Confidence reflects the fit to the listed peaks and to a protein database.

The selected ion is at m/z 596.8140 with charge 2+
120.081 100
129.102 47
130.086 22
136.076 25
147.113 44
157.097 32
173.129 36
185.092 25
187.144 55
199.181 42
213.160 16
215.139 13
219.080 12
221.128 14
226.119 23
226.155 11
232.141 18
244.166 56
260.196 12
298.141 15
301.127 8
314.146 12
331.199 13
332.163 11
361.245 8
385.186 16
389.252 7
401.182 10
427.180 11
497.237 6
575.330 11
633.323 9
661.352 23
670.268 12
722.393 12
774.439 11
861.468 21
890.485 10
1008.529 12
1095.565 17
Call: PSFSLGNETLK (prob. 99%)
Molecular formula: C53H85N13O18
Calculated monoisotopic mass: 1191.6136 Da
Precursor error: -0.1 ppm
Intensity explained: 55%
Source protein: Xaa-Pro dipeptidase (Pepd, Q11136)
Location: 7-17
Protein's organism: Mus musculus
Residues the ladder does not order: G6-E8
Interpreted peaks: immonium F 120.081; y1-18 129.102; y1-17 130.086; y1 147.113; a2 157.097; b2 185.092; TL-28 internal 187.144; TL internal 215.139; y2 260.196; b3-18 314.146; b3 332.163; y3 361.245; b4-18 401.182; y6 661.352; y7 774.439; y8 861.468; y9 1008.529; y10 1095.565

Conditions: The sample was taken from Mus musculus. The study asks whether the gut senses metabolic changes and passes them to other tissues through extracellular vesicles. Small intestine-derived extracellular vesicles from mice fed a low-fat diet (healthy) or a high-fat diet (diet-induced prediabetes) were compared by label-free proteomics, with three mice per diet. Sample details: material: small intestine-derived extracellular vesicles; treatment: high-fat diet; extract: ultracentrifugation and sucrose cushion EV pellet. Proteins were subjected to digestion with trypsin. Acquisition was done on Q Exactive HF.